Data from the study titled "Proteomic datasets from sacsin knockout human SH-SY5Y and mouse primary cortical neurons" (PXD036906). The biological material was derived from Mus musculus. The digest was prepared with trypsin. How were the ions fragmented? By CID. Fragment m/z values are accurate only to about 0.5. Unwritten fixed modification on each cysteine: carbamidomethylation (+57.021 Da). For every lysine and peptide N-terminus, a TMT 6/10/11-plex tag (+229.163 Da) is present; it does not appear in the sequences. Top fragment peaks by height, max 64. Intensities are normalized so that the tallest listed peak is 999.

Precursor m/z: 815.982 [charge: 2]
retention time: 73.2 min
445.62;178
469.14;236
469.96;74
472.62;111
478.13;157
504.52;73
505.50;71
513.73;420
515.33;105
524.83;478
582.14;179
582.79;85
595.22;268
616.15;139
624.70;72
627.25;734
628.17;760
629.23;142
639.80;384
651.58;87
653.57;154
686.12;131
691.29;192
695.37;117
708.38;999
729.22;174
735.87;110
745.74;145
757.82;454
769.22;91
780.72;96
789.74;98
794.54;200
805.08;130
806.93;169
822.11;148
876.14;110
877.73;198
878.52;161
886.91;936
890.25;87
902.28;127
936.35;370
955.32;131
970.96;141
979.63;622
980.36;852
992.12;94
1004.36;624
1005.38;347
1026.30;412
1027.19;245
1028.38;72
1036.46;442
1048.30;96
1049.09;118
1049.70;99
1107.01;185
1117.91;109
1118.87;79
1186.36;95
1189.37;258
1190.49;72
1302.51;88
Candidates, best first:
1) DSLAIFQPPGK 0.90
Intensity explained: 13%
Bonds covered: 2 of 10
Protein: Voltage-dependent calcium channel beta subunit-associated regulatory protein (Cbarp, Q66L44)
Protein's organism: Mus musculus
Measured neutral mass: 1629.949 Da
Residues whose order the peaks leave open: D1-A4, I5-Q7, P8-K11
Interpreted peaks: 616.15 b4 | 627.25 y4 | 806.93 prec-H2O^2 | 1004.36 b7 | 1005.38 b7 13C